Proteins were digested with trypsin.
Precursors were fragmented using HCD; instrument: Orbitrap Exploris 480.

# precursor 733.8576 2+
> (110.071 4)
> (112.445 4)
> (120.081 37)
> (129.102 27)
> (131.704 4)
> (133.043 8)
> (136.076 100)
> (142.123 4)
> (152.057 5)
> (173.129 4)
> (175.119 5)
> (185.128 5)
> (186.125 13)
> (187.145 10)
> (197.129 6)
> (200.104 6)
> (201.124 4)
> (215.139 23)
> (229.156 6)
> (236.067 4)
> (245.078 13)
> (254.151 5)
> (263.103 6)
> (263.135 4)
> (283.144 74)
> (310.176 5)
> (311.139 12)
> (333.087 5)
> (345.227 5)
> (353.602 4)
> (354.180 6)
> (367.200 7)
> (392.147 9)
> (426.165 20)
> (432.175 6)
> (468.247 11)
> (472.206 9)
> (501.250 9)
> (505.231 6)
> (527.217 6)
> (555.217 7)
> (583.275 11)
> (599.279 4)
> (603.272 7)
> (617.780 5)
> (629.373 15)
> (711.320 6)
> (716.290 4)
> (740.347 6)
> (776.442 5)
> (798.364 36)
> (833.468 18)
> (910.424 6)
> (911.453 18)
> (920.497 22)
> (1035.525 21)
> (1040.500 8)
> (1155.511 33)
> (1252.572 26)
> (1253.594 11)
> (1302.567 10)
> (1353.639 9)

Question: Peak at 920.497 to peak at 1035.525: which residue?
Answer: Gap of 115.028 observed, consistent with residue mass 115.027 for aspartate (D).

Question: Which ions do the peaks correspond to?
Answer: 175.119 y1 +R, 345.227 y3 +VA, 629.373 y6 +GNL, 776.442 y7 +F, 833.468 y8 +G, 920.497 y9 +S, 1035.525 y10 +D, 1252.572 y12 +GC[Carbamidomethyl], 1353.639 y13 +T, 215.139 b2 +IT, 617.780 y12-H2O(2+), 197.129 b2-H2O, 254.151 b3-H2O, 187.145 a2, 333.087 internal GC[Carbamidomethyl]D, 120.081 imm. F, 133.043 imm. C(cam)

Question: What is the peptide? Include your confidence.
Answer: ITGC[Carbamidomethyl]DSGFGNLVAR - confident, 99%